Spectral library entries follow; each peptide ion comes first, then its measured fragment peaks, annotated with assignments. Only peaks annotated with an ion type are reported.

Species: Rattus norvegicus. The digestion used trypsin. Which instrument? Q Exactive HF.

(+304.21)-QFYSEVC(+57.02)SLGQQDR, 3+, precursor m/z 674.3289
120.081	189	immonium F
175.119	328	y1
199.071	105	internal-SE-H2O
217.082	97	internal-SE
305.214	79	cleaved tag
418.204	48	y3
546.263	45	y4
586.257	58	y5-NH3
603.284	452	y5
716.369	263	y6
726.378	385	b3-NH3
743.405	120	b3
803.400	519	y7
813.409	247	b4-NH3
941.468	185	b5-H2O
942.453	331	b5-NH3
946.405	87	y8-NH3
959.479	61	b5
963.431	999	y8
1041.521	67	b6-NH3
1062.499	596	y9
1173.531	45	y10-H2O
1191.539	137	y10
1278.573	189	y11
ID confidence: very high